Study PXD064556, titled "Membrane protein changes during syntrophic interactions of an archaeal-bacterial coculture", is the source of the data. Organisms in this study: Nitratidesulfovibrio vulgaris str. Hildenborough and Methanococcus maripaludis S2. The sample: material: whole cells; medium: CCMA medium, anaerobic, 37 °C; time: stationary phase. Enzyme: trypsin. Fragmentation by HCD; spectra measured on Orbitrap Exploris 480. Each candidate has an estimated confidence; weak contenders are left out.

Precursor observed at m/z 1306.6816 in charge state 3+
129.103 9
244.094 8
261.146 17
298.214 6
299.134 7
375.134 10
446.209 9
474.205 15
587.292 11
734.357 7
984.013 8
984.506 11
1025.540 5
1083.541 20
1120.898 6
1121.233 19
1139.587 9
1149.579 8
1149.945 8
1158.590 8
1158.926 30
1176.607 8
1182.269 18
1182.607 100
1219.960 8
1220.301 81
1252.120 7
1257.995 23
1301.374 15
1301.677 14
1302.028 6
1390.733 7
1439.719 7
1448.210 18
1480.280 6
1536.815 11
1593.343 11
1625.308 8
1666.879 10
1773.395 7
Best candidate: AGDMVLFNKYAGTEIKIDGVEHLVMREDDILAIIE
Certainty: weak
Measured neutral mass: 3917.023 Da
Ions assigned: 261.146: y2 +IE; 1666.879: y14; 244.094: b3 +AGD; 375.134: b4 +M; 474.205: b5 +V; 587.292: b6 +L; 734.357: b7 +F; 984.013: b18^2; 446.209: a5; 984.506: b18^2 iso1